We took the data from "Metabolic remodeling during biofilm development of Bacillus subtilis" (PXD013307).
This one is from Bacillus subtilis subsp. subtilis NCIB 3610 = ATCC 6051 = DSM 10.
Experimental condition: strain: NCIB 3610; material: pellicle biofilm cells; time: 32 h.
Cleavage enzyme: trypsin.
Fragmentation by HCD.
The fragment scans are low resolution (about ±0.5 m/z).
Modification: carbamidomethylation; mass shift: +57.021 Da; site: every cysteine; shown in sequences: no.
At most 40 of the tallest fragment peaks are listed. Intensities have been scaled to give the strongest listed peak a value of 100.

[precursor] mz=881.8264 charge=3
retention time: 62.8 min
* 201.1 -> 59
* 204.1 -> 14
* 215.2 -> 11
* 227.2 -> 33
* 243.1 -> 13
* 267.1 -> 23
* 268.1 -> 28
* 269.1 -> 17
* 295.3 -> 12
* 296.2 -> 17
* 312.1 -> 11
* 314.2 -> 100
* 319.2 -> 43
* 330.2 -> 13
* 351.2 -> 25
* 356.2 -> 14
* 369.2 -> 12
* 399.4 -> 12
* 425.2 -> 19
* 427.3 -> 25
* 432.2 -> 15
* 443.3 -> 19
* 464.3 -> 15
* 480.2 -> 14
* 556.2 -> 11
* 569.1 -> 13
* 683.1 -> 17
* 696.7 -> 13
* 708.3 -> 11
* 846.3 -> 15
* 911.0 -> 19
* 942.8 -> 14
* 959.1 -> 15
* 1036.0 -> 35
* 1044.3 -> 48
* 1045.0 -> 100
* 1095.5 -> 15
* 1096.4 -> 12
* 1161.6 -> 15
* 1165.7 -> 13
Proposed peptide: LSLDDLFEQIKQGDVKDINLIVK - 60%; another sequence or form - 40%
Fragment ions: 942.8 y8, 1165.7 y20^2, 201.1 b2, 314.2 b3, 296.2 b3-H2O